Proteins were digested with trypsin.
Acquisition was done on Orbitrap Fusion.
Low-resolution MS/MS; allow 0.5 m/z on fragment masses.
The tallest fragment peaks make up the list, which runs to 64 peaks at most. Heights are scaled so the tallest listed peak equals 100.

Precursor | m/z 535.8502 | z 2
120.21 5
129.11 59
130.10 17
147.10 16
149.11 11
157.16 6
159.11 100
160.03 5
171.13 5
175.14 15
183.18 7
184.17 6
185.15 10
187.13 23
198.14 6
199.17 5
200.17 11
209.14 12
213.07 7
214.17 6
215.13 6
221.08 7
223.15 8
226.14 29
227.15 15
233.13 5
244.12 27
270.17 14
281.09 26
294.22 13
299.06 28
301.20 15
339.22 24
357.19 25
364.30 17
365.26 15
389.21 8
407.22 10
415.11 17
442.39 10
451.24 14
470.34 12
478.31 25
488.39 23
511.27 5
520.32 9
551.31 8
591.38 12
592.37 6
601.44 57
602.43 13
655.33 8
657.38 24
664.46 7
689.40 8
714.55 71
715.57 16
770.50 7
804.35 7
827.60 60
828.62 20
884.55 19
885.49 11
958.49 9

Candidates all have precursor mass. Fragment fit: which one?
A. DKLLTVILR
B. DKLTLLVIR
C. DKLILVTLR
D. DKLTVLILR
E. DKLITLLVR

C. The matched b and y ions number 9 for A, 6 for B, 11 for C, 6 for D and 9 for E.

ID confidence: 0.99
Fragment assignments:
714.55: y6
827.60: y7
601.44: y5
226.14: b2-H2O
244.12: b2
357.19: b3
339.22: b3-H2O
488.39: y4
828.62: y7 iso1
715.57: y6 iso1
175.14: y1
301.20: y5++
270.17: y2-H2O
602.43: y5 iso1
470.34: b4
389.21: y3
664.46: b6-H2O
157.16: y1-H2O